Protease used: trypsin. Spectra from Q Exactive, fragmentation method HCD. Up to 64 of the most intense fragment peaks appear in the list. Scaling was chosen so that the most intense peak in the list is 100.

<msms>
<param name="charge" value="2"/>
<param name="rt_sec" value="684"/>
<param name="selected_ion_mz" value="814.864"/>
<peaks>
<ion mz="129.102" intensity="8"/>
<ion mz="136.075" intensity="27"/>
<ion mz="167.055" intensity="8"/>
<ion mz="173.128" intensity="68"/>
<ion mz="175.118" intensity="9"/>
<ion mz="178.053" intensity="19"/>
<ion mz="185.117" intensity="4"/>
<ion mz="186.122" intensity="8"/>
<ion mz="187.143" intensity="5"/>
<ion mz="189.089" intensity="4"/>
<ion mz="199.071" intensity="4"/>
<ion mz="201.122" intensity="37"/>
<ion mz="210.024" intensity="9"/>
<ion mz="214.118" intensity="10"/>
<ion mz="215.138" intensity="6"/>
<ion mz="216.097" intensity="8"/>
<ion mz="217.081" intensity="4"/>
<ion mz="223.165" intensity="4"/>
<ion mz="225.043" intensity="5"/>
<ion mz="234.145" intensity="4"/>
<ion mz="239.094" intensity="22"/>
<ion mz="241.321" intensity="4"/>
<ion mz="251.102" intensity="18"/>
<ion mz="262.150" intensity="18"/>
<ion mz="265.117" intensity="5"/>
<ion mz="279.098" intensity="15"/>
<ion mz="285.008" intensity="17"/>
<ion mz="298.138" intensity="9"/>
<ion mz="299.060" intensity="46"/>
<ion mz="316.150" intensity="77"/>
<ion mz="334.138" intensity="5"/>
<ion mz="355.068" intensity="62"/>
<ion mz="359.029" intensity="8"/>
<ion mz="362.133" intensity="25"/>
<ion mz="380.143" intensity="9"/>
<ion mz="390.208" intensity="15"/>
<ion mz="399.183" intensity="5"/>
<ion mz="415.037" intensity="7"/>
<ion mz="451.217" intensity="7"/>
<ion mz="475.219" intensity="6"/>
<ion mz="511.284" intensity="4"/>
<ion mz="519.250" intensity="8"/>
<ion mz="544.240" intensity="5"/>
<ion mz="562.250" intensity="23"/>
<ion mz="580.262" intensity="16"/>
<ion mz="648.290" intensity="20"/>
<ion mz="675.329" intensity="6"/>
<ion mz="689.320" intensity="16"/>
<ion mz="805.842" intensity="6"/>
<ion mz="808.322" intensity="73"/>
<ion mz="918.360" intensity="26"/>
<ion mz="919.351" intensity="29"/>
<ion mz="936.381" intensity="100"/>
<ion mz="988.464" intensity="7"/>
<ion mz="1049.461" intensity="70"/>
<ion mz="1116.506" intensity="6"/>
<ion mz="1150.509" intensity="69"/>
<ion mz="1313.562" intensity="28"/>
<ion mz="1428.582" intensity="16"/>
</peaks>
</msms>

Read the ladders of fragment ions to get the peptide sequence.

A neutral mass of 1627.713 Da follows from the precursor at m/z 814.864 with charge 2+.

The y ions, taken from the C-terminus, build up from water plus a proton (19.018):
y1 175.118: +156.100 = R
y2 262.150: +87.032 = S
y3 390.208: +128.058 = Q
y4 519.250: +129.042 = E
y5 648.290: +129.040 = E
y6 808.322: +160.032 = C(+57.02)
y7 936.381: +128.059 = Q
y8 1049.461: +113.080 = L/I
y9 1150.509: +101.048 = T
y10 1313.562: +163.053 = Y
From the final y ion to the full peptide (MH+): 315.16 = unidentified residues

b series, N-terminal end first, starting from the mass of a proton (1.007):
b2 201.122: +200.115 = a gap that fits L/I + S, or T + V (order open)
b3 316.150: +115.028 = D
b5 580.262: +264.112 = a gap that fits T + Y (order open)

Result: <gap 200.115>DYTLQC[+57.0215]EEQSR, incomplete where a mass is shown. I and L are not distinguished.

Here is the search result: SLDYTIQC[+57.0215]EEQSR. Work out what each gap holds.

SL weighs 200.116, for the gap of 200.115.
Calculated mass 1627.715 Da; observed 1627.713 Da.

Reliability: very high, 99%
Interpreted peaks: 936.381 y7, 316.150 b3, 808.322 y6, 1049.461 y8, 1150.509 y9, 173.128 a2, 201.122 b2, 919.351 y7-NH3, 1313.562 y10, 136.075 Y immonium, 362.133 internal DYT-H2O, 562.250 b5-H2O, 648.290 y5, 262.150 y2, 251.102 internal DY-CO, 580.262 b5, 390.208 y3, 279.098 internal DY, 298.138 b3-H2O, 380.143 internal DYT, 175.118 y1, 216.097 internal QS, 519.250 y4, 675.329 b6-H2O, 215.138 internal TI, 265.117 internal YT, 187.143 internal TI-CO